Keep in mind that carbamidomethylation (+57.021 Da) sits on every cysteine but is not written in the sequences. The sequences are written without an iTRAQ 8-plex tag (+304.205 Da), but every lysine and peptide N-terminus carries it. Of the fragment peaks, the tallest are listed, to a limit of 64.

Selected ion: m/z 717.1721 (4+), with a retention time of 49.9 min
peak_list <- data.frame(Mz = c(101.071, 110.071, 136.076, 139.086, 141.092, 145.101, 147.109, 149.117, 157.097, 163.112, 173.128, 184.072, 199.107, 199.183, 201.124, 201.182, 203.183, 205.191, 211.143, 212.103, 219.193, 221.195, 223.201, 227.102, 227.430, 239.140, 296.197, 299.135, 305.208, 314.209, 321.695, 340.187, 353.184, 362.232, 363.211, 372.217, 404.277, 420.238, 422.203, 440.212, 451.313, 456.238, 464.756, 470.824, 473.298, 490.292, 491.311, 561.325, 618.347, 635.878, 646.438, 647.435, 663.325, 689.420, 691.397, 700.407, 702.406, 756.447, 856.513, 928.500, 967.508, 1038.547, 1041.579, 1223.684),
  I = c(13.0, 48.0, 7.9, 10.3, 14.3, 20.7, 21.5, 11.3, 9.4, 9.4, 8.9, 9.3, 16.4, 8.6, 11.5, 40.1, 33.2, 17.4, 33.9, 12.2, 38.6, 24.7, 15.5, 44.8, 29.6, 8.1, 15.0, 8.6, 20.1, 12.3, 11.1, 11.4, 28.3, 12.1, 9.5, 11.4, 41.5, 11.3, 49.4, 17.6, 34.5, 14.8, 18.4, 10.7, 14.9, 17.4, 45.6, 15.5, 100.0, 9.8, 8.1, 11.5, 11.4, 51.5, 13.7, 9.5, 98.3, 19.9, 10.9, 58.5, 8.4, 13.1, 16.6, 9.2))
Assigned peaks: 101.071 Q immonium, 299.135 internal SPN, 340.187 internal PEL, 404.277 b1, 451.313 y1, 470.824 y3++, 473.298 b2-H2O, 491.311 b2, 635.878 y6++, 691.397 y7-NH3++, 702.406 b4, 756.447 y8++, 856.513 y10++, 928.500 b6, 1041.579 b7, 1223.684 b9-H2O
Hits:
* VSPNPELLSLLQNSEGKK	very high
Modified residues: only the fixed ones
Theoretical neutral mass: 2864.6739 Da
Bonds covered: 10 of 17
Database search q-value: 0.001
Protein's organism: Capra hircus
Neutral mass: 2864.659 Da

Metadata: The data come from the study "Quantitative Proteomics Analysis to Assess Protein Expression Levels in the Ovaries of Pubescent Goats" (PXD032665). This one is from Capra hircus. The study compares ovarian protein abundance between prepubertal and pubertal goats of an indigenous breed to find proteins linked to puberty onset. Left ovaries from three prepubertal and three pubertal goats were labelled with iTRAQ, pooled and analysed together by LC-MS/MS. Proteins were subjected to digestion with trypsin. Spectra from Q Exactive HF.